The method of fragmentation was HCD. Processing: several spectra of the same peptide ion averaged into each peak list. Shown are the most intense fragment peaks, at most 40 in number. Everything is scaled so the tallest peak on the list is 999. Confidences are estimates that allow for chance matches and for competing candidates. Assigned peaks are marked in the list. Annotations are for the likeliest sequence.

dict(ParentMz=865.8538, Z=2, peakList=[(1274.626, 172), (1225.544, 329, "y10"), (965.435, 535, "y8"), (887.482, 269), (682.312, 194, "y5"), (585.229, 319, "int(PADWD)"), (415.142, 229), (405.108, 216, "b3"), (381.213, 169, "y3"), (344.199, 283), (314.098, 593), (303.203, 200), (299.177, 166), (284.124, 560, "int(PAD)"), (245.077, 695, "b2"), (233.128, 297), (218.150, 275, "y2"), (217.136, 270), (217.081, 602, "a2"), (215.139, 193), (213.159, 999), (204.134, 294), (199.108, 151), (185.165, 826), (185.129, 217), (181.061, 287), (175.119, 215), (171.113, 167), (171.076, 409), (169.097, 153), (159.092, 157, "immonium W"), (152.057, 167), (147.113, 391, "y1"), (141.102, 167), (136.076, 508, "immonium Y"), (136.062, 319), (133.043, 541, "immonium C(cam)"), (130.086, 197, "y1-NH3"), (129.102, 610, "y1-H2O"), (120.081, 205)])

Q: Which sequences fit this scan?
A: DEC[+57.0215]TPYPADWDYAK
Probability: 99%

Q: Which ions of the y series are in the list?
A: y1, y2, y3, y5, y8 and y10.